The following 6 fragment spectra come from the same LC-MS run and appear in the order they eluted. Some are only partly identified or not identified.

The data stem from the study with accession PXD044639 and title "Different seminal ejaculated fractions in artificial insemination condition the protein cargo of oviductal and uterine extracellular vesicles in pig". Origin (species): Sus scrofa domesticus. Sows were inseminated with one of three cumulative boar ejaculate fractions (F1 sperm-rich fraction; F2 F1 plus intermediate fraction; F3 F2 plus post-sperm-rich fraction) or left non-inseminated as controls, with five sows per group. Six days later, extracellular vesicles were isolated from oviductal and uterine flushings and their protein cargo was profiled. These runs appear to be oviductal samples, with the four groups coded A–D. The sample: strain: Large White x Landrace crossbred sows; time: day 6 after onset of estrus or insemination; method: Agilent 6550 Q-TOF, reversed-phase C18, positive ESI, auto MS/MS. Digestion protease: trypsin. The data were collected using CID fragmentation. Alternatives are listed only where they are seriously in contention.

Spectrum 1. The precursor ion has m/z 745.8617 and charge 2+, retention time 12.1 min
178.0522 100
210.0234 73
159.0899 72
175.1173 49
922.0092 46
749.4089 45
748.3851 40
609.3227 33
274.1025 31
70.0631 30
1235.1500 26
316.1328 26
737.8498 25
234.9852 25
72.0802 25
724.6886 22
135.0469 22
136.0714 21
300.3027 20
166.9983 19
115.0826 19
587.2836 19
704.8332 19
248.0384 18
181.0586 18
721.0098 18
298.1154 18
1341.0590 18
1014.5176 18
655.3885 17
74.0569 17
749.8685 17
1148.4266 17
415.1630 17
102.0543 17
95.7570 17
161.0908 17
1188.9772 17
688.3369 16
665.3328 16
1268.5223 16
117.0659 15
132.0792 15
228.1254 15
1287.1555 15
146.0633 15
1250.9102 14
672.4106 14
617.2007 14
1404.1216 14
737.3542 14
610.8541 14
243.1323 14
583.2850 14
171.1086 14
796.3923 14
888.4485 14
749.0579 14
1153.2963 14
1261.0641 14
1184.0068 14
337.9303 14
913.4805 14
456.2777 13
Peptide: SGEWTEEEVLRR
Match confidence: 90%
Matched peaks: immonium V (72.0802), immonium E (102.0543), a2 (117.0659), immonium W (159.0899), y1 (175.1173), b3 (274.1025), y9++ (609.3227), y5-NH3 (655.3885), y10-NH3++ (665.3328), y5 (672.4106), precursor-NH3++ (737.3542), precursor-NH3++ 13C (737.8498), y7-NH3 (913.4805), y8-NH3 (1014.5176)

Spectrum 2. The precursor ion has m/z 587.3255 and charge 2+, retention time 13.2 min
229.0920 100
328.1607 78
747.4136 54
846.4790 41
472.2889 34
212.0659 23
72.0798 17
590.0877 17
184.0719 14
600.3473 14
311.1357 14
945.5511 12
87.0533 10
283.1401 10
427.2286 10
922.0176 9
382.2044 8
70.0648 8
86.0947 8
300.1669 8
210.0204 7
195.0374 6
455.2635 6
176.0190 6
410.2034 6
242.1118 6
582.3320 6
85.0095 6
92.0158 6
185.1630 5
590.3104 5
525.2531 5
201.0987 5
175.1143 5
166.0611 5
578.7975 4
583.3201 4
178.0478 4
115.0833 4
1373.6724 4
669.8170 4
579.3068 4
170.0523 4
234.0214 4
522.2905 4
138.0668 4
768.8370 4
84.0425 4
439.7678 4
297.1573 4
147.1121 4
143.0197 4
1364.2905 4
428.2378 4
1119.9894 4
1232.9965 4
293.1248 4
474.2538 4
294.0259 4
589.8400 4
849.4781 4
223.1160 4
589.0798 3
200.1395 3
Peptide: NNVVFQPISR
Match confidence: 99%
Matched peaks: immonium P (70.0648), immonium V (72.0798), immonium L/I (86.0947), a2 (201.0987), b2-NH3 (212.0659), b2 (229.0920), a3 (300.1669), b3-NH3 (311.1357), b3 (328.1607), b4-NH3 (410.2034), b4 (427.2286), y4-NH3 (455.2635), y4 (472.2889), y5-H2O (582.3320), y5-NH3 (583.3201), y5 (600.3473), y6 (747.4136), y7 (846.4790), y8 (945.5511)

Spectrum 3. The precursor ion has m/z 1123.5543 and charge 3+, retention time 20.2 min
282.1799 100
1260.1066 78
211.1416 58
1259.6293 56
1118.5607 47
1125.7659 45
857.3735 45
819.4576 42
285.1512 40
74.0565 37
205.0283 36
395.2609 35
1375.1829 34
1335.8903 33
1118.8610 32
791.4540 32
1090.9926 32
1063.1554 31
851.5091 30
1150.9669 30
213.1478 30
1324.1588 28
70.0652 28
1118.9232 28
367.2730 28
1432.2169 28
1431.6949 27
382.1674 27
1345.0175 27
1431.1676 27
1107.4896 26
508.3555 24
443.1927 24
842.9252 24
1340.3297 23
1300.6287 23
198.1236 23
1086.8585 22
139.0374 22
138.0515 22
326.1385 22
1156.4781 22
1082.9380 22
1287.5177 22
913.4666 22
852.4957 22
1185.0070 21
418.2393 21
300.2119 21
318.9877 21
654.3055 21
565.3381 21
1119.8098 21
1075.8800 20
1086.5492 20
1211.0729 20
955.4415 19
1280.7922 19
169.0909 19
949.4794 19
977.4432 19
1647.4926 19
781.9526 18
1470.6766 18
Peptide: IPALLNTQPVMDLDYTATDRNPQALEAAQAK
Match confidence: 60%
Alternatives: another sequence or form 40%
Matched peaks: immonium P (70.0652), b2 (211.1416), b3 (282.1799), b4 (395.2609), internal PVMD (443.1927), b5 (508.3555), y16++ (842.9252), b8 (851.5091), y22++ (1211.0729), y23++ (1259.6293), y26++ (1431.1676), b26-H2O++ (1432.2169)

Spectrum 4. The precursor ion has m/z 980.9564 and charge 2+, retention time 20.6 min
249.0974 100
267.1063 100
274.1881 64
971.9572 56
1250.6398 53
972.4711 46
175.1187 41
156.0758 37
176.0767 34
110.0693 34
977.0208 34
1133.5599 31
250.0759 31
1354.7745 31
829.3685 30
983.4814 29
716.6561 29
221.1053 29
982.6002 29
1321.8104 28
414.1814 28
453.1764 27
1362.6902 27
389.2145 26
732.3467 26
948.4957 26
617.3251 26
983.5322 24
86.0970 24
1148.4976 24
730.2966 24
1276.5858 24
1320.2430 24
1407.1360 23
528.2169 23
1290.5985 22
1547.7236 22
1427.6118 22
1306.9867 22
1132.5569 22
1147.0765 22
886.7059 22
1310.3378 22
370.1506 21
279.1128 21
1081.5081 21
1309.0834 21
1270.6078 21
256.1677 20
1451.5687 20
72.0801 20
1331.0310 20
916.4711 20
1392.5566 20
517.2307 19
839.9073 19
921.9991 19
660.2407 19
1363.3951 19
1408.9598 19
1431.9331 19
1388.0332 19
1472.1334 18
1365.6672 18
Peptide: EHFGGAMVWTLDLDDVR
Match confidence: 99%
Matched peaks: immonium V (72.0801), immonium L/I (86.0970), immonium H (110.0693), y1 (175.1187), b2-H2O (249.0974), b2 (267.1063), y2 (274.1881), y3 (389.2145), b3 (414.1814), b5 (528.2169), y5 (617.3251), b7 (730.2966), y6 (732.3467), b8 (829.3685), precursor-H2O++ (971.9572), y9 (1132.5569), y11 (1362.6902), y14 (1547.7236)

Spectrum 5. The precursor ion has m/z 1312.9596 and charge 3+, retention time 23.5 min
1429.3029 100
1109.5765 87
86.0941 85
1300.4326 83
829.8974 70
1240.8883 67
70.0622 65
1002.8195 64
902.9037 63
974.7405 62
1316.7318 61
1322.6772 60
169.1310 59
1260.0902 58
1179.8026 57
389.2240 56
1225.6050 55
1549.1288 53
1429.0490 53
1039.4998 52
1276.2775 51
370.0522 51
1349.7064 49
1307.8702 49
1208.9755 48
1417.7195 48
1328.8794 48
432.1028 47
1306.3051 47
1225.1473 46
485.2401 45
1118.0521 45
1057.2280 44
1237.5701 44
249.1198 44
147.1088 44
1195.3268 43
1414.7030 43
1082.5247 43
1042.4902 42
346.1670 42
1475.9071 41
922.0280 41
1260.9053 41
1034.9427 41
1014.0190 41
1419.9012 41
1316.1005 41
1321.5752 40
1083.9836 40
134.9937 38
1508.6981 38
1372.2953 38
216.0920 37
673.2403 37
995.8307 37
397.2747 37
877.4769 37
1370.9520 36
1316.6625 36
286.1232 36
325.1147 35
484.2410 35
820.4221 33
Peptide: VMAVDALASSHPLTTPAEEVNTPAQISEMFDSISYSK
Match confidence: 60%
Alternatives: another sequence or form 40%
Matched peaks: immonium P (70.0622), immonium L/I (86.0941), y4 (484.2410), b11 (1082.5247), b22++ (1118.0521), b26++ (1322.6772)

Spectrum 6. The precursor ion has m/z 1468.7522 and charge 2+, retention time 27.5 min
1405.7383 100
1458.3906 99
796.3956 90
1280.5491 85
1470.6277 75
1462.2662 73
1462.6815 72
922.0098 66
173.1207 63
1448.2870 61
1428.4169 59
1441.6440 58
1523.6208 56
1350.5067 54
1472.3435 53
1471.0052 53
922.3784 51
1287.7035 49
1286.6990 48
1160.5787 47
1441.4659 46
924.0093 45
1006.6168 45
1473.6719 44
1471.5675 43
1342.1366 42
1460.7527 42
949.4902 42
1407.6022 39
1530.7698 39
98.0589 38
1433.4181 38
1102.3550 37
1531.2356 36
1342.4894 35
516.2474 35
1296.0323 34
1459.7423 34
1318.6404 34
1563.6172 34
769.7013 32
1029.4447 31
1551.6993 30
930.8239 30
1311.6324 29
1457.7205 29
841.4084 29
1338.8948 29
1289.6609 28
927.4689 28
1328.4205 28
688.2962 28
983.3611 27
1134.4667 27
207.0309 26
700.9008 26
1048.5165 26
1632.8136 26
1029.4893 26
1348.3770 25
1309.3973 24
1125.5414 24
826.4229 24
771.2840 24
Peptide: SGMALMEVNLLSGFTVPSDSLPLSETLK
Match confidence: 60%
Alternatives: PDPGGGPSAEETPGPRAQPVPETQRRPR 10%; another sequence or form 30%
The evidence is split between these peptides.
Matched peaks for the first candidate: b10-NH3 (1029.4893), y12 (1286.6990), y12 13C (1287.7035), precursor-H2O++ (1459.7423), b16-H2O (1632.8136)